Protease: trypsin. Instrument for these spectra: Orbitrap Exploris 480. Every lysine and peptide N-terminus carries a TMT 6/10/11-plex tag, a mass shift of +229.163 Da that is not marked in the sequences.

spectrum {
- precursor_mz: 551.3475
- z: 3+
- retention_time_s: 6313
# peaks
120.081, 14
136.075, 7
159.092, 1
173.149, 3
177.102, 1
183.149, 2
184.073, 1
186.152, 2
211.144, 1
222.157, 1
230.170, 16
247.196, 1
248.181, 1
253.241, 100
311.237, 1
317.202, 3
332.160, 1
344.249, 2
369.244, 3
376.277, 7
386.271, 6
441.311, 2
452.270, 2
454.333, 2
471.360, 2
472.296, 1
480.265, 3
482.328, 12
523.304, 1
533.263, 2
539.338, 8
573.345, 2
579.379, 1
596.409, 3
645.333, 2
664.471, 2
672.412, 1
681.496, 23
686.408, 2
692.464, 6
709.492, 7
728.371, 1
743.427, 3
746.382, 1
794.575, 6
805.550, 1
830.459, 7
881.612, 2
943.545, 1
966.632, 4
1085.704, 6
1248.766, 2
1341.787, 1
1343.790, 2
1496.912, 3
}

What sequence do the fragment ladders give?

Given a precursor m/z of 551.3475 and a charge of 3+, the neutral mass equals 1651.021 Da.

y ladder (C-terminus first), start = water + proton (19.018):
y1 376.277: +357.259 = K(+229.16)
y2 539.338: +163.061 = Y
y3 686.408: +147.070 = F
y4 743.427: +57.019 = G
y5 830.459: +87.032 = S
y6 943.545: +113.086 = L/I
Beyond the last y ion, up to the whole peptide (MH+): 708.48 = unidentified residues

b series from the N-terminal end, starting value H+ (1.007):
b1 386.271: +385.264 = R with the terminal +229.16
b3 596.409: +210.138 = tentatively L/I + P, order unknown
b4 709.492: +113.083 = L/I
b 966.632: +257.140 = tentatively R + T, order unknown
Last b -> MH+ - H2O (whole peptide): 667.39 = unidentified residues

Reading, N- to C-terminus: R(210.138 Da)LLSGFYK (unresolved stretches are given as masses). Leu and Ile weigh the same, so both are written L.

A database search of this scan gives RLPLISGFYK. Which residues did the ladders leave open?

LP weighs 210.137, for the gap of 210.138.
Total: 1651.023 Da calculated, 1651.021 Da from the precursor.

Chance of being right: 0.99
Peak annotations: y1 376.277 | y2 539.338 | y3 686.408 | y4 743.427 | y5 830.459 | y6 943.545 | b1 386.271 | b3 596.409 | b4 709.492 | b7 966.632 | y9-H2O 1248.766 | b2-NH3 482.328 | b3-NH3 579.379 | b4-NH3 692.464 | b5-NH3 805.550 | a2 471.360 | a4 681.496 | imm. F 120.081 | imm. Y 136.075 | whole tag 230.170